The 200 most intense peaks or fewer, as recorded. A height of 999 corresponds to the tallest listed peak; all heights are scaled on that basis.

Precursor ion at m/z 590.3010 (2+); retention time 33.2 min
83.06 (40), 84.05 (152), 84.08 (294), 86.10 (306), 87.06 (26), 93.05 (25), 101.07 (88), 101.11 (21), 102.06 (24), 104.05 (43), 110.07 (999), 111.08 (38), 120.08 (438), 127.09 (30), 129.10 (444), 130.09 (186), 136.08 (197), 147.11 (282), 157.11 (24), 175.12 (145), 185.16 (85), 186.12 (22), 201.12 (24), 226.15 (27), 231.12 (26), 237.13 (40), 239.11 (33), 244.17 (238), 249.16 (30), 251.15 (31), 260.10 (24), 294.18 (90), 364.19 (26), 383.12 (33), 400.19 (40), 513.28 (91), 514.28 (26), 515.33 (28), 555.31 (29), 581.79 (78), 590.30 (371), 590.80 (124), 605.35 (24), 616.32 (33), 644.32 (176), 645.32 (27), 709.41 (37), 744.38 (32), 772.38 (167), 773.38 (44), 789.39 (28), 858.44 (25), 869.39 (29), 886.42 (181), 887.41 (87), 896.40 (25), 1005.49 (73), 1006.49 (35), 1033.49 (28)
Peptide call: RNELMQNFK
ID confidence: very high, 99%
Modifications: none | Molecular formula: C50H82N16O15S | Mass error: +0.7 ppm | Share of listed intensity explained: 63% | Bonds covered: 6 of 8 | Protein's organism: Dreissena polymorpha
Fragment ions: 84.05 is immonium E-H2O; 84.08 is immonium K-NH3; 86.10 is immonium L/I; 87.06 is immonium N; 101.07 is immonium Q; 101.11 is immonium K; 102.06 is immonium E; 104.05 is immonium M; 120.08 is immonium F; 129.10 is y1-H2O+; 130.09 is y1-NH3+; 147.11 is y1+; 294.18 is y2+; 400.19 is b3+; 513.28 is b4+; 581.79 is precursor-NH3++; 590.30 is precursor++; 590.80 is precursor++ iso1; 616.32 is a5+; 644.32 is b5+; 645.32 is b5+ iso1; 744.38 is a6+; 772.38 is b6+; 773.38 is b6+ iso1; 869.39 is b7-NH3+; 886.42 is b7+; 887.41 is b7+ iso1; 1005.49 is y8-H2O+; 1006.49 is y8-H2O+ iso1; 1033.49 is b8+

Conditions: This sample is of Dreissena polymorpha origin. The protease used was trypsin. Mass spectrometer: Q Exactive HF.